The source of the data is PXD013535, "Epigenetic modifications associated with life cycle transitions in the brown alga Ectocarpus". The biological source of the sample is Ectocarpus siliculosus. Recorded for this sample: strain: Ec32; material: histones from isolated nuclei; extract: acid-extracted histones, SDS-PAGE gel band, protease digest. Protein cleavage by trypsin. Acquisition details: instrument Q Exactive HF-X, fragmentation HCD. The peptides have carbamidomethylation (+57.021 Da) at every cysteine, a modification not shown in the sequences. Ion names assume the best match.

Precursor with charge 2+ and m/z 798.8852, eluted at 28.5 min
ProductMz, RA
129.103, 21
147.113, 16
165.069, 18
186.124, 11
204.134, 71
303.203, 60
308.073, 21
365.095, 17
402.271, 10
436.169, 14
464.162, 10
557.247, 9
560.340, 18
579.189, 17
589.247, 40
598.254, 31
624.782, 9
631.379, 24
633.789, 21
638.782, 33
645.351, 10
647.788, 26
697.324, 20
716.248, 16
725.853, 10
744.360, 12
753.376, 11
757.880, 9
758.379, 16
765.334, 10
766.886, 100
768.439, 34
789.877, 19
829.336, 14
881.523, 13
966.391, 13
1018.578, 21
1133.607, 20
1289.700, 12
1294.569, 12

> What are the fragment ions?
147.113 y1 +K
204.134 y2 +G
303.203 y3 +V
402.271 y4 +V
560.340 y6 +GT
631.379 y7 +A
768.439 y8 +H
881.523 y9 +I
1018.578 y10 +H
1133.607 y11 +D
1289.700 y13 +GV
645.351 y13²⁺
308.073 b2 +M(ox)C
365.095 b3 +G
464.162 b4 +V
579.189 b5 +D
716.248 b6 +H
829.336 b7 +I
966.391 b8 +H
598.254 b11²⁺ +AGT
1294.569 b12 +V
647.788 b12²⁺
697.324 b13²⁺ +V
129.103 y1-H2O
186.124 y2-H2O
765.334 b7-CH4SO
589.247 b11-H2O²⁺
638.782 b12-H2O²⁺
436.169 a4
766.886 prec-CH4SO²⁺
789.877 prec-H2O²⁺

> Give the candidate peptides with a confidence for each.
M(ox)CGVDHIHAGTVVGK
How sure: firm, 99%

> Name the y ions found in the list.
y1, y2, y3, y4, y6, y7, y8, y9, y10, y11 and y13.

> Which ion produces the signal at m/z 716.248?
m/z 716.248 represents b6, namely the first 6 residues (MCGVDH), charge 1+.

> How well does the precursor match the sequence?
The mass error is +0.6 ppm, as the calculated m/z is 798.8847.

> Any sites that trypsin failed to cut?
Missed sites: 0.